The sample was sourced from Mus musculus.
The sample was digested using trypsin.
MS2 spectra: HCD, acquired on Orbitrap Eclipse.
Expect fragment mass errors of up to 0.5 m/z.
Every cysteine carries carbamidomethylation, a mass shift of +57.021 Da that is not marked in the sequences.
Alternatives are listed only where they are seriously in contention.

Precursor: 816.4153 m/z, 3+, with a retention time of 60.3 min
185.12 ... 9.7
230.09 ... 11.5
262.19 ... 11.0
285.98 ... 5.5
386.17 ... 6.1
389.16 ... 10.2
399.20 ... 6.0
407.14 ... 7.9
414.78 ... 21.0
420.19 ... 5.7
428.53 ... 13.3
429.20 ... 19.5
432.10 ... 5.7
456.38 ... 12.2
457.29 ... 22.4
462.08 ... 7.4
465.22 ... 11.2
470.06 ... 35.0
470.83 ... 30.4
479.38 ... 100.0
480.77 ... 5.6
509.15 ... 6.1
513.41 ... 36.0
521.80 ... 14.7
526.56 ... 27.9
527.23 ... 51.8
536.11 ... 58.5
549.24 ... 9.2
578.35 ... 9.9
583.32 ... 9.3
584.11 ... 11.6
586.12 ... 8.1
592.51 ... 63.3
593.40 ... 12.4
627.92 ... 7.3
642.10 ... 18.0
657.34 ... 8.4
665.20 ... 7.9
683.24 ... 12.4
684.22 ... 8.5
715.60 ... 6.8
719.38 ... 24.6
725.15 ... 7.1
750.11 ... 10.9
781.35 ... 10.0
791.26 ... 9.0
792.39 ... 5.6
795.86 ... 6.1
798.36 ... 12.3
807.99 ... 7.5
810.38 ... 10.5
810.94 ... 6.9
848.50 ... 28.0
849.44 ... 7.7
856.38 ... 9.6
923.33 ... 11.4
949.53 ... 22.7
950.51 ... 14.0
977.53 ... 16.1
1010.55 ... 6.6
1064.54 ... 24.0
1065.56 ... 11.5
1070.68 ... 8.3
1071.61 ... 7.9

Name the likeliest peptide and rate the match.
RSAQFEHTLLVTDTGCEILTR
Match probability: 0.99

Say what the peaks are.
ion	m/z
y3	389.16
b11 3+ or b7 2+	428.53
b8 2+	479.38
b9 2+	536.11
y10 2+ or b10-H2O 2+	583.32
b10 2+	592.51
b11 2+	642.10
b6	719.38
b13 2+	750.11
y6	791.26
y6 iso1	792.39
y7	848.50
y7 iso1	849.44
b7	856.38
y8	949.53
y8 iso1	950.51
y9	1064.54
y9 iso1	1065.56
b9	1070.68

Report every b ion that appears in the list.
b6, b7, b8, b9, b10, b11 and b13.